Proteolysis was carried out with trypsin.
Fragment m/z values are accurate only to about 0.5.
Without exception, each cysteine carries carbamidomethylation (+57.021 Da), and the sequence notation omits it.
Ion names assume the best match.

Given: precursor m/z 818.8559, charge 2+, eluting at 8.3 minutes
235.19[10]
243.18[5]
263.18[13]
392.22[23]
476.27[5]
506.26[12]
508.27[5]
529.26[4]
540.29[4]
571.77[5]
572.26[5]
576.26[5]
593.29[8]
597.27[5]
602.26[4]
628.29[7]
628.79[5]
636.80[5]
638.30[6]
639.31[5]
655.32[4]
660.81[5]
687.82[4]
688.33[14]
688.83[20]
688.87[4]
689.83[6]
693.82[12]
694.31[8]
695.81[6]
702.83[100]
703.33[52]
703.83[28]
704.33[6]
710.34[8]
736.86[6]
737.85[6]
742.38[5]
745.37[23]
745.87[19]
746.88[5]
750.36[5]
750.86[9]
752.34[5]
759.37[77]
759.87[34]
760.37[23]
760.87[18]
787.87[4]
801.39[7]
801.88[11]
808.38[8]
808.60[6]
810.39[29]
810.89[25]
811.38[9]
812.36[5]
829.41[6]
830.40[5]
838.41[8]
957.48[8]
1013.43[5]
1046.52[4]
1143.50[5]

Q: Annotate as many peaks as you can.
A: 235.19 is a2; 263.18 is b2; 392.22 is b3; 476.27 is y4; 506.26 is b4; 576.26 is b5-NH3; 593.29 is b5; 687.82 is y12++; 702.83 is b12++; 742.38 is y6; 759.37 is b13++; 808.38 is b7; 829.41 is y7; 957.48 is y8; 1143.50 is b10-H2O

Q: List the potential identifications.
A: YVENSSQSHENEIT [firm, 99%]

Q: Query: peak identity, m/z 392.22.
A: The ion at m/z 392.22 is b3, corresponding to the first 3 residues (YVE), charge 1+.

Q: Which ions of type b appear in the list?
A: b2, b3, b4, b5, b7, b12 and b13.

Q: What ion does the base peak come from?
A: The m/z 702.83 peak is b12++, meaning the first 12 residues (YVENSSQSHENE), charge 2+.